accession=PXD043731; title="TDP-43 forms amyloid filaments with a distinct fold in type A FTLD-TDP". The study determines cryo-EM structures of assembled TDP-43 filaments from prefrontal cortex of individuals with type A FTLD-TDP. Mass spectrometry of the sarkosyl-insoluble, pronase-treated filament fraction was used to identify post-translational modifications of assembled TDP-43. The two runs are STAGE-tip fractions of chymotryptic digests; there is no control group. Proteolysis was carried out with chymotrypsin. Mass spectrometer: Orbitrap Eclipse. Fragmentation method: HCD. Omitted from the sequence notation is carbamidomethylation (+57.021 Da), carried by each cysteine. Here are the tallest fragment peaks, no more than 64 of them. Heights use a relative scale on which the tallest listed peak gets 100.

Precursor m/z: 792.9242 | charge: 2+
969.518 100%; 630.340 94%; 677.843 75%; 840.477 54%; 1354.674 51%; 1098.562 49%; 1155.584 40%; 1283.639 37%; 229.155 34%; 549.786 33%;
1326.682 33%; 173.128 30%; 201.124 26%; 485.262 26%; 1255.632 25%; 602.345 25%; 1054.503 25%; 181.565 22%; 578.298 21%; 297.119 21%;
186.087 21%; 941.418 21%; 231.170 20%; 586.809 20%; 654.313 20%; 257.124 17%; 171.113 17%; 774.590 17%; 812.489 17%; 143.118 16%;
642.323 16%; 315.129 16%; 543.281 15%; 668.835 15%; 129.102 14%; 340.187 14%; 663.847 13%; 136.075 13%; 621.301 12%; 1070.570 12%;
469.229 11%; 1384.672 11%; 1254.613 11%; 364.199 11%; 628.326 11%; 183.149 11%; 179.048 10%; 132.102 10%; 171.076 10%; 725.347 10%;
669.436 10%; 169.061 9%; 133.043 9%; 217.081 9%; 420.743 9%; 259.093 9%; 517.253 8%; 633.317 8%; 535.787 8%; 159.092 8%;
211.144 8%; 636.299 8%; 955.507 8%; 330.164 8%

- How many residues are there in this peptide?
  14 amino acid residues.

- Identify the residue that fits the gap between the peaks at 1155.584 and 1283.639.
  The separation is 128.055, consistent with glutamine (Q) at residue mass 128.059.

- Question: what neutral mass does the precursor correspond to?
  1583.834 Da, calculated as (m/z − 1.00728) × 2.

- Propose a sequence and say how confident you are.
    SIRCLPLEEGQAVL (99%)

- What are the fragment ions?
  b8+ 969.518
b5+ 630.340
b12++ 677.843
b7+ 840.477
b12+ 1354.674
b9+ 1098.562
b10+ 1155.584
b11+ 1283.639
b9++ 549.786
a12+ 1326.682
a2+ 173.128
b2+ 201.124
b8++ 485.262
a5+ 602.345
b10++ 578.298
int EGQ-H2O 297.119
int GQ 186.087
y2+ 231.170
int PLEEGQ 654.313
int GQA 257.124
int AV 171.113
int AV-CO 143.118
b11++ 642.323
int EGQ 315.129
b12-H2O++ 668.835
int PLE 340.187
a9+ 1070.570
int PLEE 469.229
int LP-CO 183.149
y1+ 132.102
immonium C(cam) 133.043
b7++ 420.743
int EE 259.093
b4+ 517.253
b11-H2O++ 633.317
int LP 211.144
y9+ 955.507

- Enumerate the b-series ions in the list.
  b2, b4, b5, b7, b8, b9, b10, b11 and b12.

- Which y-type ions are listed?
  y1, y2 and y9.